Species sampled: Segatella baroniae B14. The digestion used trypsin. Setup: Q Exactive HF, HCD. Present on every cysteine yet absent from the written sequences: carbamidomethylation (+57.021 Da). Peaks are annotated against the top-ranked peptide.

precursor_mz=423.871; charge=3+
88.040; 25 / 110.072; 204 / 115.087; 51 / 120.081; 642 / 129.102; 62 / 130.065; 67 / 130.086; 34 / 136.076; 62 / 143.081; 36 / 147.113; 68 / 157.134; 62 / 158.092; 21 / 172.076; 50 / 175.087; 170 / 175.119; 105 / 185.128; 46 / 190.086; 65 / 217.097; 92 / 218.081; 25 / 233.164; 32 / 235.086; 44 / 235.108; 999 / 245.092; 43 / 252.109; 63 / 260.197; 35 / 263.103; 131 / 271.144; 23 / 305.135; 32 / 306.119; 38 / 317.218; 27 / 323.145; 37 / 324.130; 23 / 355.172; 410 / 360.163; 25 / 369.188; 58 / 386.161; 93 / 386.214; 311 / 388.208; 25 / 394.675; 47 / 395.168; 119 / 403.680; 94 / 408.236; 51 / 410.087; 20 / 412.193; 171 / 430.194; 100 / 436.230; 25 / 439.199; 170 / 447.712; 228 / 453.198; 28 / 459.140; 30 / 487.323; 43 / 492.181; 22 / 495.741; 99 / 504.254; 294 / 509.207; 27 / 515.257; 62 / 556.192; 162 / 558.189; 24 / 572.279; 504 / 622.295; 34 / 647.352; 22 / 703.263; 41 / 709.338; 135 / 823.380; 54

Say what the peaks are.
  235.108 a2
  120.081 immonium F
  572.279 y5
  355.172 y6++
  386.214 y3
  504.254 y9++
  447.712 y8++
  110.072 immonium H
  412.193 y7++
  439.199 y8-NH3++
  709.338 y6
  263.103 b2
  175.119 y1
  495.741 y9-NH3++
  403.680 y7-NH3++
  252.109 int. NH
  515.257 y4
  157.134 int. LA-CO
  369.188 y3-NH3
  823.380 y7
  185.128 int. LA
  245.092 b2-H2O
  306.119 int. HGE-H2O
  323.145 int. ANH
  88.040 a1
  436.230 int. LANH
  324.130 int. HGE
  158.092 y1-NH3

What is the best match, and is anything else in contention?
DFLANHGEPNR
Posterior probability: 99%
Alternative assignments: n/a